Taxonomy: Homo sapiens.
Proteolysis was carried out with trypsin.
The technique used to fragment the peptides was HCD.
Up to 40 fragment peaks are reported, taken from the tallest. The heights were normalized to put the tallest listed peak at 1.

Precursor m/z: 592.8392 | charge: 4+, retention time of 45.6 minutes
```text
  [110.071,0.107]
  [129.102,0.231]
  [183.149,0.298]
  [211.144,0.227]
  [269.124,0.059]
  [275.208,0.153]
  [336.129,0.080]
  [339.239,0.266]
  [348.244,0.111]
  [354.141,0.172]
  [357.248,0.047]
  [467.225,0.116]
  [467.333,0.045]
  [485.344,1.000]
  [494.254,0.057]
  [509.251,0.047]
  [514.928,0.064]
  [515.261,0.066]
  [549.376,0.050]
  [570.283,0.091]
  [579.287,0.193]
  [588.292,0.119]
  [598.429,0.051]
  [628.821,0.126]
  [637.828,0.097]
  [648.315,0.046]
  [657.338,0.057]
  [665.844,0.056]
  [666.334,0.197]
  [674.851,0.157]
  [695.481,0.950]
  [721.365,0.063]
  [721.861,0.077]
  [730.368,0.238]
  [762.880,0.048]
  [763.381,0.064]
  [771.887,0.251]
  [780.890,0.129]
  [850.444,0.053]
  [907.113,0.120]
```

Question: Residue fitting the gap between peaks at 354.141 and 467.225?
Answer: A difference of 113.084 is observed; it matches leucine or isoleucine (L/I), residue mass 113.084.

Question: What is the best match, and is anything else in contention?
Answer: TN[+0.9840]HIQALAHSTVGQTLPIPLKK
Match confidence: 99%

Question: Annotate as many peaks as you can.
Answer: 110.07 -> immonium H, 129.10 -> y(1)-H2O+, 183.15 -> internal LP-CO, 211.14 -> internal LP, 275.21 -> y(2)+, 336.13 -> b(3)-H2O+, 339.24 -> internal PLK, 348.24 -> y(6)++, 354.14 -> b(3)+, 467.23 -> b(4)+, 467.33 -> y(4)-H2O+, 485.34 -> y(4)+, 494.25 -> b(9)++, 549.38 -> internal PIPLK, 579.29 -> b(11)-H2O++, 588.29 -> b(11)++, 598.43 -> y(5)+, 628.82 -> b(12)-H2O++, 637.83 -> b(12)++, 648.32 -> b(6)-H2O+, 657.34 -> b(13)-H2O++, 666.33 -> b(13)++, 695.48 -> y(6)+, 721.37 -> b(14)-H2O++, 721.86 -> b(14)-NH3++, 730.37 -> b(14)++, 771.89 -> b(15)-H2O++, 780.89 -> b(15)++, 850.44 -> b(8)+

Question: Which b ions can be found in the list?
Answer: b3, b4, b8, b9, b11, b12, b13, b14 and b15.

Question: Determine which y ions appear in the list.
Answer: y2, y4, y5 and y6.

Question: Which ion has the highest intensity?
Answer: m/z 485.344 is identified as y(4)+, representing the last 4 residues (PLKK), charge 1+.